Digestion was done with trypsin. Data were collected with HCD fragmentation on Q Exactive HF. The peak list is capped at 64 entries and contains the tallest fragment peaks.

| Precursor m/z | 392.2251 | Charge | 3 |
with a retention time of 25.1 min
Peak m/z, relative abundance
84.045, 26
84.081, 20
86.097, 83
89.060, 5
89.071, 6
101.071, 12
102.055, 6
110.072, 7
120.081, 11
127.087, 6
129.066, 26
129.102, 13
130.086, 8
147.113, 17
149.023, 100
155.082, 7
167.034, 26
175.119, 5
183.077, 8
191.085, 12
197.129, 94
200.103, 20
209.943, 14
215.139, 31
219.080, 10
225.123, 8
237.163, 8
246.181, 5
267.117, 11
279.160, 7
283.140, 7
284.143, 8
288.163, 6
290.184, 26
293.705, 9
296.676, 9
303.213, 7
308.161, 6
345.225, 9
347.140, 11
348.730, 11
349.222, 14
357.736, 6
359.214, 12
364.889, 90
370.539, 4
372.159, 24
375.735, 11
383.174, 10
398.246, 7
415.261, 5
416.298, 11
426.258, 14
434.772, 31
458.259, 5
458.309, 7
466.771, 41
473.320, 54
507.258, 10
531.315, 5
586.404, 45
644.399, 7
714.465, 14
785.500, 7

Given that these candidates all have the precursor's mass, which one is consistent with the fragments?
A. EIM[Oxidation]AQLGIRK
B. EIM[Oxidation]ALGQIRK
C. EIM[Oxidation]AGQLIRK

Select A (EIM[Oxidation]AQLGIRK). b and y ions that find a matching peak: 11 for A, 7 for B and 7 for C.

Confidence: very strong
What each peak is: E-H2O immonium 84.045; K-NH3 immonium 84.081; L/I immonium 86.097; Q immonium 101.071; a1 102.055; y1-H2O 129.102; y1-NH3 130.086; y1 147.113; a2 215.139; b2-H2O 225.123; y4++ 237.163; y5++ 293.705; y2 303.213; internal M[Oxidation]AQ 347.140; y6-NH3++ 349.222; y6++ 357.736; b3-H2O 372.159; y3 416.298; y8-CH4SO++ 434.772; y8-NH3++ 458.259; y8++ 466.771; y4 473.320; y5 586.404; y6 714.465; y7 785.500